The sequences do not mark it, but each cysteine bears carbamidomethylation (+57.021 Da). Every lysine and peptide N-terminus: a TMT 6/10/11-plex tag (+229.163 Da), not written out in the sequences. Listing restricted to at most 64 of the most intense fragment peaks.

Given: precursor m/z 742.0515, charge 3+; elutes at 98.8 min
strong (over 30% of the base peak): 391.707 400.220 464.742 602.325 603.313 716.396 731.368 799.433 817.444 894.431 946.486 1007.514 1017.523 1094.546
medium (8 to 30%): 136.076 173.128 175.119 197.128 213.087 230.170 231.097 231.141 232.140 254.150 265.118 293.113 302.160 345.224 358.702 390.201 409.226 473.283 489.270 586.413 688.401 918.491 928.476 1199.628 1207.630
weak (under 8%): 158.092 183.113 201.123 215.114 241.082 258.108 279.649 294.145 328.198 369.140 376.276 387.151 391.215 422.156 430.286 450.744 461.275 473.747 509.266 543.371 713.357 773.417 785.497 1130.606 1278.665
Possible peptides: {"CVNLTEALSLYEEQLGR": "confident, 99%"}
Modified residues: only the fixed ones; Mass error: -3.7 ppm; Matched intensity: 76%; Bond coverage: 16 of 16; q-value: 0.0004; Neutral mass: 2223.133 Da
Labelled peaks: 603.313 = b(3); 894.431 = y(7); 1094.546 = y(9); 946.486 = b(6); 716.396 = b(4); 1017.523 = b(7); 731.368 = y(6); 799.433 = b(5)-H2O; 817.444 = b(5); 602.325 = y(5); 1007.514 = y(8); 489.270 = b(2); 390.201 = b(1); 232.140 = y(2); 473.283 = y(4); 136.076 = Y immonium; 1199.628 = b(9)-H2O; 175.119 = y(1); 293.113 = YE internal; 1207.630 = y(10); 230.170 = tag ion; 688.401 = a(4); 345.224 = y(3); 173.128 = LS-CO internal; 928.476 = b(6)-H2O; 231.097 = TE internal; 213.087 = TE-H2O internal; 918.491 = a(6); 265.118 = YE-CO internal; 1278.665 = y(11); 258.108 = EQ internal; 369.140 = EEQ-H2O internal; 201.123 = LS internal; 158.092 = y(1)-NH3; 422.156 = YEE internal; 713.357 = y(6)-H2O; 215.114 = y(2)-NH3; 183.113 = LS-H2O internal; 461.275 = a(2); 387.151 = EEQ internal; 328.198 = y(3)-NH3; 1130.606 = b(8)

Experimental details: Species in the dataset: Homo sapiens and Mus musculus. Sample conditions: material: patient-derived xenograft tumor; clinical group: ER-positive breast cancer; fraction: 05. Peptides were produced with trypsin as the protease. Acquired on LTQ Orbitrap with HCD.